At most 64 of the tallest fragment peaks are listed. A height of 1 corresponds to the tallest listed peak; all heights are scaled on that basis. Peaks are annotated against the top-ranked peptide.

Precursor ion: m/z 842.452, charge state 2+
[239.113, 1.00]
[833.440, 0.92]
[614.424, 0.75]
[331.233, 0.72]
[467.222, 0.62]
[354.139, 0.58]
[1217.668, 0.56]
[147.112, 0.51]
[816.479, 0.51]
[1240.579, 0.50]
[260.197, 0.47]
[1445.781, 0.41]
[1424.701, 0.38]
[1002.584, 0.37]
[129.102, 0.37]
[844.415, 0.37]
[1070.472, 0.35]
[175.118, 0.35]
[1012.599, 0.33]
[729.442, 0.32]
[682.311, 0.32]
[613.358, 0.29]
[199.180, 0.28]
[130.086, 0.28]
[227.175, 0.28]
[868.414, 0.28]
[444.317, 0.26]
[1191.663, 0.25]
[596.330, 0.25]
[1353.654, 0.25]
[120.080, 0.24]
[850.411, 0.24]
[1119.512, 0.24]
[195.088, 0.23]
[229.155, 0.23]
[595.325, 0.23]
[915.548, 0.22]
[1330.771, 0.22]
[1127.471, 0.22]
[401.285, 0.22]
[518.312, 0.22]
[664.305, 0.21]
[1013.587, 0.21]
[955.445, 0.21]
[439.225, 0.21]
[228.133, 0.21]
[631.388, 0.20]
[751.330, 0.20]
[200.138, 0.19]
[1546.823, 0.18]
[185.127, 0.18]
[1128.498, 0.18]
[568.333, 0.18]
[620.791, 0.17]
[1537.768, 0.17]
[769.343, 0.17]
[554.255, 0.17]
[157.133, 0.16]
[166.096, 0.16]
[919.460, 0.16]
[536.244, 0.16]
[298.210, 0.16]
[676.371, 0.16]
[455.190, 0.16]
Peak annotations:
mz,ion
239.113,b2
833.440,prec-H2O 2+
614.424,y6
331.233,y3
467.222,b4
354.139,b3
1217.668,y12
147.112,y1
816.479,y8
1240.579,b12
260.197,y2
1445.781,y14
1424.701,b14
1002.584,y10
129.102,y1-H2O
1070.472,b10
729.442,y7
682.311,b6
199.180,int(LI-CO)
130.086,y1-NH3
227.175,int(LI)
868.414,b8
444.317,y4
1353.654,b13
850.411,b8-H2O
915.548,y9
664.305,b6-H2O
955.445,b9
439.225,a4
751.330,b7-H2O
1546.823,y15
185.127,int(IA)
620.791,b12 2+
1537.768,b15
769.343,b7
554.255,b5
157.133,int(IA-CO)
536.244,b5-H2O
298.210,int(LIA)
What it could be:
- HTDISQSVSN[+0.9840]GLIAIK, 0.99
Elemental formula: C72H122N20O26
Share of listed intensity explained: 71%
Bonds covered: 14 of 15
Source protein: Anaphase-promoting complex subunit 4 (ANAPC4, Q9UJX5)
Location: 604-619
Order not fixed by the main ion series: G11-L12

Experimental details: The origin of the sample is Homo sapiens. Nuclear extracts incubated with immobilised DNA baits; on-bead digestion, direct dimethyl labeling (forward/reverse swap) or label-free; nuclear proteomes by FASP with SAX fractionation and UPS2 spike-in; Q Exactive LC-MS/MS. Experimental condition: strain: K562; treatment: none (nuclear proteome); extract: nuclear extract, FASP digest; method: label-free, SAX fractionation; fraction: SAX pH 11. Protease for the digest: trypsin. Spectra were acquired by HCD fragmentation.